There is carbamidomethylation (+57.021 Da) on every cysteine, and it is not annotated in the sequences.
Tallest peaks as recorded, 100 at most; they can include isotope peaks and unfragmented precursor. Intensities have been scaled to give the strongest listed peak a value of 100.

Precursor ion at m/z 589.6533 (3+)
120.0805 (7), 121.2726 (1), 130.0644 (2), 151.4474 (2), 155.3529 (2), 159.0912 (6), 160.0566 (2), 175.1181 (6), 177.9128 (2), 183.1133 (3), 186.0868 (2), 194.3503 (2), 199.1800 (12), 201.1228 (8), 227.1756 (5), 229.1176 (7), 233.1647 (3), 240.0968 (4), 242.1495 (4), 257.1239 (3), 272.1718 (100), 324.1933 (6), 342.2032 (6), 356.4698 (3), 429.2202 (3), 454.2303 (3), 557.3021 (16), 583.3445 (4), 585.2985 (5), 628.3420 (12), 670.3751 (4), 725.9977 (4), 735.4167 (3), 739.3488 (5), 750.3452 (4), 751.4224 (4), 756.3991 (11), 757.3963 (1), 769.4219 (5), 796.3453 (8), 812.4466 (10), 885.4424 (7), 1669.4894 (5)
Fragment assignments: y1 at 175.1181 | y2 at 272.1718 | y5 at 557.3021 | y6 at 628.3420 | y7 at 756.3991 | y8 at 885.4424 | b2 at 229.1176 | b3 at 342.2032 | b5 at 583.3445 | b6 at 769.4219 | b3-H2O at 324.1933 | b6-H2O at 751.4224 | a2 at 201.1228 | internal-IL-CO at 199.1800 | internal-IL at 227.1756 | internal-LQ at 242.1495 | internal-QAG at 257.1239 | immonium W at 159.0912 | y7 isotope at 757.3963
Call: EVILQWLEQAGIDPR - low, 50%; EVIIQWLEQAGIDPR - low, 50%
The I/L forms fit the peaks equally well.
Observed mass: 1765.938 Da

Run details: The sample material stems from Staphylococcus aureus. For digestion, trypsin was used. MS instrument: Orbitrap Fusion Lumos.